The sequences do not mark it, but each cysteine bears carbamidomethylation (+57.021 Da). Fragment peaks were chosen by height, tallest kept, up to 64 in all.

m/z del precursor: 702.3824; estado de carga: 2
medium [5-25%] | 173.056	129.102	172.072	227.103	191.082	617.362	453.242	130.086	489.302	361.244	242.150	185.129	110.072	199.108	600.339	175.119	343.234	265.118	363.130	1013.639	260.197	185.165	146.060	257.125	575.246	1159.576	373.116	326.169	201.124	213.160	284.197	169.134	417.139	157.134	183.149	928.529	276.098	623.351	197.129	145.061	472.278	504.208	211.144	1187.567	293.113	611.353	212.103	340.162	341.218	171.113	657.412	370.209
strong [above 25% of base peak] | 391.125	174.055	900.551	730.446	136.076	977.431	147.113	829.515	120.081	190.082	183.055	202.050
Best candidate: DGW[Dioxidation]LAVIQQTIK, high
Elemental formula: C63H102N16O20; Share of listed intensity explained: 52%; Bonds covered: 10 of 11; Observed mass: 1402.750 Da; Residues whose order the peaks leave open: D1-G2
Labelled peaks: 129.102 [y1-H2O], 130.086 [y1-NH3], 145.061 [a2], 147.113 [y1], 157.134 [int. LA-CO], 171.113 [int. AV], 173.056 [b2], 185.129 [int. LA], 185.165 [int. VI-CO], 213.160 [int. VI], 242.150 [int. IQ], 257.125 [int. QQ], 260.197 [y2], 276.098 [int. GW[Dioxidation]], 284.197 [int. LAV], 341.218 [int. VIQ], 343.234 [y3-H2O], 361.244 [y3], 363.130 [a3], 370.209 [int. IQQ], 373.116 [b3-H2O], 391.125 [b3], 472.278 [y4-NH3], 489.302 [y4], 504.208 [b4], 575.246 [b5], 600.339 [y5-NH3], 617.362 [y5], 730.446 [y6], 829.515 [y7], 900.551 [y8], 1013.639 [y9]

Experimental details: Organisms in this study: Spodoptera frugiperda and Trichoplusia ni. Proteins were cut into peptides with trypsin. Fragments with a clear isotope pattern were recalculated as singly charged ions.